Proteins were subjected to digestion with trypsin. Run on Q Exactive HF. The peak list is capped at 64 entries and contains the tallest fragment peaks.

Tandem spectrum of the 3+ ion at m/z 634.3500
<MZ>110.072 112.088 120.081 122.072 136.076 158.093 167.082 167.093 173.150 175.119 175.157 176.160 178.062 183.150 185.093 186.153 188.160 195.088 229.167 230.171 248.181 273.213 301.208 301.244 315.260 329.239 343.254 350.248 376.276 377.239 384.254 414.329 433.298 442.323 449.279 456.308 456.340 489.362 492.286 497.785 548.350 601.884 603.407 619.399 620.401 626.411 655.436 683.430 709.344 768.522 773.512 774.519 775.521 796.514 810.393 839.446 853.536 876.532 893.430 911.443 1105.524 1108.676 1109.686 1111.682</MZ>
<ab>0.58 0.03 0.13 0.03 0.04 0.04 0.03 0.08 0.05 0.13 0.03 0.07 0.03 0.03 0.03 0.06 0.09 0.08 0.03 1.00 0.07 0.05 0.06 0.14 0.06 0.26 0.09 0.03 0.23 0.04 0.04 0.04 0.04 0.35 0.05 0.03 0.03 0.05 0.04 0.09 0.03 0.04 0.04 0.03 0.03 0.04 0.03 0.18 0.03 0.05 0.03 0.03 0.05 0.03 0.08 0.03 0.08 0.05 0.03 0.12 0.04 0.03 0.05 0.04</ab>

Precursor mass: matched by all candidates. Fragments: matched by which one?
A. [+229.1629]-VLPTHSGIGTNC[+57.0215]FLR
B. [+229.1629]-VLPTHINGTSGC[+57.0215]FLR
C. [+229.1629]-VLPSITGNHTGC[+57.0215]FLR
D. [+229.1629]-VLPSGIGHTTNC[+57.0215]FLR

Answer: D ([+229.1629]-VLPSGIGHTTNC[+57.0215]FLR). Ion types: b and y; matched: 5 for A, 3 for B, 4 for C and 11 for D.

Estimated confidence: firm
Identified fragments: 110.072 immonium H, 112.088 immonium R-NH3, 120.081 immonium F, 158.093 y1-NH3, 167.082 internal PS-H2O, 167.093 internal GH-CO, 175.119 y1, 185.093 internal PS, 195.088 internal GH, 230.171 intact tag, 301.244 a1, 329.239 b1, 414.329 a2, 442.323 b2, 626.411 b4, 655.436 a5, 683.430 b5, 709.344 y5, 768.522 a6, 796.514 b6, 810.393 y6, 853.536 b7, 893.430 y7-H2O, 911.443 y7, 1105.524 y9